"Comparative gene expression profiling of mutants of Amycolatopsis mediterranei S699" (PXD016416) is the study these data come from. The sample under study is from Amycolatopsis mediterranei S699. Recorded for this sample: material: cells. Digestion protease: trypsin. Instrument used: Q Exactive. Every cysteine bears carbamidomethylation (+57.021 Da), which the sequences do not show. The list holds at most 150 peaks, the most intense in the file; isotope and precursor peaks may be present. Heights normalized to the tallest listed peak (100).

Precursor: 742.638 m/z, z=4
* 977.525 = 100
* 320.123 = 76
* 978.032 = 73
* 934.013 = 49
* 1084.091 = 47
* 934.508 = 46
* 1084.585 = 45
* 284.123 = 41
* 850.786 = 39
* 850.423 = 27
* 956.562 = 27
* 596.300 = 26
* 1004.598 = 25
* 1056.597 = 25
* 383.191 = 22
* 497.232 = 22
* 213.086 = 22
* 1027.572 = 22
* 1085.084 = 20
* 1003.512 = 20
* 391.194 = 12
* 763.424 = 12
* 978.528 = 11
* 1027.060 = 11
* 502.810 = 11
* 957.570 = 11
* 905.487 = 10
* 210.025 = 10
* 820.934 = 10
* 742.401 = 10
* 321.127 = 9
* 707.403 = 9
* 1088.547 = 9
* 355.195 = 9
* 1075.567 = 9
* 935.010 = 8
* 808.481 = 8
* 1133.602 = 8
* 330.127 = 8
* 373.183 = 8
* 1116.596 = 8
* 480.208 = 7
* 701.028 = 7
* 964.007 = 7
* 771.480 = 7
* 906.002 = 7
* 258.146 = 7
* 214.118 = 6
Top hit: GDFVPDAVNVSGGGAVGEHVRPYLSLVQK
Match confidence: probable, 90%
Modifications: none | Elemental formula: C132H207N37O41 | Share of listed intensity explained: 67% | Cleavages seen: 8 of 28 | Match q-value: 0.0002 | From protein: D-3-phosphoglycerate dehydrogenase (RAM_08605, A0A9R0U723) | Location: 308-336 | Precursor neutral mass: 2966.523 Da | Residues whose order the peaks leave open: G1-F3, V4-A7, G13-V16, G17-K29
Labelled peaks: 977.525 y19++ | 320.123 b3 | 978.032 y19++ M+1 | 934.013 y18++ | 1084.091 y21++ | 934.508 y18++ M+1 | 1084.585 y21++ M+1 | 284.123 int(PDA) | 596.300 int(PDAVNV) | 383.191 int(VPDA) | 497.232 int(PDAVN) | 213.086 int(PD) | 1085.084 y21++ M+2 | 763.424 y13++ | 978.528 y19++ M+2 | 1027.060 y20++ | 905.487 y17++ | 321.127 b3 M+1 | 1075.567 y21-NH3++ | 935.010 y18++ M+2 | 1133.602 y22++ | 258.146 y2-NH3 | 214.118 int(VN)